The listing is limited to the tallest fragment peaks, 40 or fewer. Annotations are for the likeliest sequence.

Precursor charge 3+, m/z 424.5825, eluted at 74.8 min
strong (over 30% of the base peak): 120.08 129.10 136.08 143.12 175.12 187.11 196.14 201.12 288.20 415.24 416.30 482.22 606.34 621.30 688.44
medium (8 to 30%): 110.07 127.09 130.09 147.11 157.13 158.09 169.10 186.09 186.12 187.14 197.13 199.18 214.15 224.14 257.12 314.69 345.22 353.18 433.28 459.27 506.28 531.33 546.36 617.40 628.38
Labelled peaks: 147.11 = y1 +K, 433.28 = y3 +K[Carbamidomethyl]T, 546.36 = y4 +I, 617.40 = y5 +A, 688.44 = y6 +A, 129.10 = y1-H2O, 130.09 = y1-NH3, 187.11 = a2
Ranking:
* DVNAAIAAIK[Carbamidomethyl]TK (prob. 40%)

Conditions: The biological material was derived from Mus musculus. Experimental condition: genotype: wild type. Proteins were proteolysed with trypsin. The measurements used Q Exactive Plus as the mass spectrometer and HCD for fragmentation.